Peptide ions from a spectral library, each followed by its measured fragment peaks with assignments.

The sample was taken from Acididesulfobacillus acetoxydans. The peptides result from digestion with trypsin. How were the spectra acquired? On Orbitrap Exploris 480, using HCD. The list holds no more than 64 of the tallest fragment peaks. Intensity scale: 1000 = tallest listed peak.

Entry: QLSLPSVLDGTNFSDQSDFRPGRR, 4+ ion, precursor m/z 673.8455
102.056|152
120.081|450 = immonium F
129.103|611
136.077|291
159.093|177
173.130|175 = internal LS-CO
175.120|698 = y1
185.094|300 = internal PS
197.130|316
201.125|153 = internal LS
214.156|532 = a2
242.152|243 = b2
266.153|149 = internal PSV-H2O
284.163|298 = internal PSV
311.174|188 = b3-H2O
329.184|156 = b3
394.738|556 = y6++
397.246|150 = internal LPSV
424.257|268 = b4-H2O
494.269|155
512.277|199 = internal PSVLD
559.795|473 = y9++
608.339|335 = b6-H2O
617.315|264 = y10++
626.350|207 = b6
651.830|226
652.334|255
657.328|179
660.828|1000 = y11++
661.321|556
665.333|159
668.684|224
669.005|240
707.413|427 = b7-H2O
725.409|225
725.859|260
734.362|646 = y12++
739.366|245
745.039|271
751.038|636 = y20+++
771.475|173
782.387|169 = y13-H2O++
782.869|168 = y13-NH3++
783.374|335
791.383|560 = y13++
841.903|169 = y14++
842.418|159
861.423|308 = y15-H2O++
861.910|291 = y15-NH3++
870.424|807 = y15++
875.410|214
910.921|193
918.922|320 = y16-H2O++
919.423|547 = y16-NH3++
927.933|758 = y16++
975.470|180 = y17-H2O++
975.965|251 = y17-NH3++
976.480|228
984.469|460 = y17++
984.983|339
986.535|194
1062.506|155
1078.029|169
1126.563|174
Conf.: 99%

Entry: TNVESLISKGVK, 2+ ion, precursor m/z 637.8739
101.072|68
129.067|30
129.103|74 = y1-H2O
136.078|31
147.113|48 = y1
154.098|44
155.082|78
172.109|124
175.120|50
182.094|71
183.078|44
187.108|42
199.075|23 = b2-NH3
200.104|124
201.126|28
216.099|303 = b2
229.122|24
232.144|28
286.146|26
297.121|153
298.104|84
315.134|157
315.172|54 = b3
368.195|43
369.179|281
386.208|45
396.190|132
397.174|235
404.227|201
414.202|107
444.216|28 = b4
468.249|54
495.259|83
496.241|123
513.272|39
518.333|68 = y5
519.255|187
530.335|58 = y10++
587.355|38 = y11++
608.349|37
609.336|24
620.310|39
628.861|29 = precursor-H2O++
629.319|661
630.340|26
631.422|62 = y6
650.295|493
744.509|49 = y7
745.388|25
746.375|25
763.380|1000
831.535|199 = y8
845.448|30
862.450|729
863.465|35
942.583|33 = y9-H2O
960.575|247 = y9
961.537|223
1059.659|128 = y10
1060.645|56
1076.547|445
1077.573|34
1147.580|93
1184.678|23
Conf.: 99%

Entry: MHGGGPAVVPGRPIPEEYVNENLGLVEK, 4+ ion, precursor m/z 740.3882
102.056|62 = immonium E
129.103|95 = y1-H2O
136.076|836 = immonium Y
147.114|100 = y1
235.146|67
244.094|73 = internal NE
252.081|60
258.146|84 = y2-H2O
269.108|347 = b2
276.156|155 = y2
326.131|68 = b3
340.173|71
347.169|229
354.168|108 = b8++
356.149|80 = internal PEE
375.226|167 = y3
403.705|55 = b9++
438.736|116
440.175|109 = b5
488.308|57 = y4
521.323|65 = internal PGRPI
545.333|364 = y5
608.262|400 = b7
658.417|134 = y6
663.862|175 = b14++
675.290|254
679.343|109 = a8
707.333|1000 = b8
744.907|61
745.404|81
747.417|76
772.460|278 = y7
776.405|53
776.910|128 = b16++
801.945|62
806.402|430 = b9
827.435|53
841.433|965 = b17++
848.466|72
865.971|63
866.470|85
866.958|67
876.463|334
901.504|196 = y8
908.961|90
909.475|108
922.966|601 = b18++
972.499|138 = b19++
975.538|70
998.523|119 = y9-NH3
1011.525|55
1015.547|680 = y9
1026.506|77
1039.531|160
1068.562|174 = y19-NH3++
1077.079|465 = y19++
1078.549|108
1097.590|57 = y10-NH3
1114.607|163 = y10
1115.624|80
1126.580|64
1138.593|118
1413.768|64
1414.753|58
Conf.: 99%

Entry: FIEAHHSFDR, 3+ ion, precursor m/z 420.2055
101.072|58
110.072|527 = immonium H
116.071|40
120.081|1000 = immonium F
120.092|42
129.103|156
166.062|157
173.129|779
175.120|406 = y1
182.131|82
183.114|71
200.141|74
201.124|121
209.104|63
212.120|68
219.151|54
233.166|325 = a2
243.136|42
257.142|133
262.672|47
268.110|105
274.192|40
275.127|44
285.135|191
288.206|45
306.179|44
316.154|57
320.137|57 = internal EAH-H2O
320.184|39
331.159|87 = y5++
338.147|96 = internal EAH
369.720|53
370.536|79
370.870|107
373.727|47
399.686|184 = y6++
402.718|43
410.740|299
411.235|338
411.728|92
412.251|44
425.265|120
435.206|165 = y7++
437.214|55 = y3
478.258|100
486.270|262
486.770|960
487.182|41
490.723|240 = y8-H2O++
499.727|245 = y8++
524.250|284 = y4
524.335|163
540.309|46
556.273|182 = y9++
594.334|70
610.343|92
611.349|231
622.331|56
639.221|39
639.359|952
661.309|416 = y5
738.429|49
798.374|56 = y6
858.451|39
Conf.: 99%

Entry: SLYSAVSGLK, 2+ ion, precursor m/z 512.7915
101.072|23
104.054|50
110.072|31
120.082|44
128.108|16
129.067|14
129.103|70 = y1-H2O
130.087|41 = y1-NH3
136.076|500 = immonium Y
143.119|16
147.113|78 = y1
172.117|17
173.102|16
173.113|14
173.129|1000 = a2
175.121|49
186.126|14
200.141|19
201.124|268 = b2
217.138|108
223.109|38 = internal YS-CO
226.120|16
228.135|31
245.134|22
249.162|44 = internal LY-CO
251.105|44 = internal YS
258.147|18 = internal SAV
260.199|41 = y2
267.266|14
272.175|38
277.155|19 = internal LY
304.131|43
317.219|73 = y3
319.166|16
359.175|22
364.191|31 = b3
389.327|14
398.206|16
404.253|164 = y4
407.264|17
412.730|30 = y8++
503.320|86 = y5
503.765|45
504.255|15
515.284|18
552.282|58
574.359|199 = y6
579.286|17
600.254|21
603.355|17
641.385|22
643.380|23 = y7-H2O
650.350|26
661.391|567 = y7
665.372|28
678.341|17
719.322|20
752.424|18
762.395|23
779.409|119
806.447|57 = y8-H2O
807.465|20
824.455|861 = y8
892.496|27
Conf.: 99%